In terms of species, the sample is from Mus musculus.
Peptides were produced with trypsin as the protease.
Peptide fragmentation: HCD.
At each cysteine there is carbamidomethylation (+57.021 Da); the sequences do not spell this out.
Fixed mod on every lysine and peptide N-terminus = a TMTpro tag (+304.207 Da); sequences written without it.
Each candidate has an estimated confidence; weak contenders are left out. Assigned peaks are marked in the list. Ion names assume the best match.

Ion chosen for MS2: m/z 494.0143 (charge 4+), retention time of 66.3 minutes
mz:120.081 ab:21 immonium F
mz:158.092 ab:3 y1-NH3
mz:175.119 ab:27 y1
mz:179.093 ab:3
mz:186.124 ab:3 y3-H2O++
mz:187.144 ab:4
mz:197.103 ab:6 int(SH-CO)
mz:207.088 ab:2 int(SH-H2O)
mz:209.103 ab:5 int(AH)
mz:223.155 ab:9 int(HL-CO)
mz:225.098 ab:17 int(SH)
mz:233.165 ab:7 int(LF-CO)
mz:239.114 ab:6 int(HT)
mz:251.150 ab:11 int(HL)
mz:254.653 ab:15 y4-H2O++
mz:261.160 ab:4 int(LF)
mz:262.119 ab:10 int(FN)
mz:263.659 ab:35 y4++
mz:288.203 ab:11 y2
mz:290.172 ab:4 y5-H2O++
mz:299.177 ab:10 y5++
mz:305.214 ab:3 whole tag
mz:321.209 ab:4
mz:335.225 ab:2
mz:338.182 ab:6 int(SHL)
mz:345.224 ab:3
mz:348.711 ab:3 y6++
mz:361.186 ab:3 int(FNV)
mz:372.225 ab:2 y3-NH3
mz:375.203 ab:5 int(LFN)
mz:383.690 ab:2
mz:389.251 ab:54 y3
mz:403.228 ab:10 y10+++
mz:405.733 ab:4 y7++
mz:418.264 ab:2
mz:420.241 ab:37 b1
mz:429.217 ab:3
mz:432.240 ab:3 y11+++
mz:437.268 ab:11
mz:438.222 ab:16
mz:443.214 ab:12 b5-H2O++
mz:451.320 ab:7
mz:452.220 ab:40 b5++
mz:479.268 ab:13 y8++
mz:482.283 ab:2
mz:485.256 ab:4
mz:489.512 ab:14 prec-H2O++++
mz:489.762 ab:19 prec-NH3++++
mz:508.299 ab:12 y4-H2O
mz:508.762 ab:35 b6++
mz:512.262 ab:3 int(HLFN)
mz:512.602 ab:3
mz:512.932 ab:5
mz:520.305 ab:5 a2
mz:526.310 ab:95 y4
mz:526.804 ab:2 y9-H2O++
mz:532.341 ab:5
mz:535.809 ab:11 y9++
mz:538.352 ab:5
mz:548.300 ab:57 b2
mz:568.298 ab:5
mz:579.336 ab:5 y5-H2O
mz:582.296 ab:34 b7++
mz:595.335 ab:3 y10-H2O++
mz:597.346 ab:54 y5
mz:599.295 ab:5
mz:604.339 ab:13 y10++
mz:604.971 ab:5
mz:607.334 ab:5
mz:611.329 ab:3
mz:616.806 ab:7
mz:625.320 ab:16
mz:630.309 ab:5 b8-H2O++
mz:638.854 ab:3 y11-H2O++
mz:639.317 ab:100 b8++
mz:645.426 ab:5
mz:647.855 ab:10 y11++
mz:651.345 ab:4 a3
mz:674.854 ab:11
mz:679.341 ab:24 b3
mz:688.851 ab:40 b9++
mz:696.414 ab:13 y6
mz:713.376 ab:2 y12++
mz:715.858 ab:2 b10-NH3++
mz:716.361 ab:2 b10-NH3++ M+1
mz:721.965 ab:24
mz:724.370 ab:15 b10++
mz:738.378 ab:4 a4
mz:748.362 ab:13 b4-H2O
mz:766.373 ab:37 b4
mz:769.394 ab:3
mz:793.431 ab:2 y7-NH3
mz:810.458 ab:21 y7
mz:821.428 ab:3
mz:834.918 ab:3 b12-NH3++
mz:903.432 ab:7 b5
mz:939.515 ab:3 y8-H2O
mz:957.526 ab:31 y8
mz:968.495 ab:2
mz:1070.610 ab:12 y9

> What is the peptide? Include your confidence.
1) DQMSHLFNVAHTLR [0.99]

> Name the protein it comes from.
Multifunctional protein CAD (Cad, B2RQC6), residues 1935 to 1948.

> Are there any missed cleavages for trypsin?
No missed cleavages.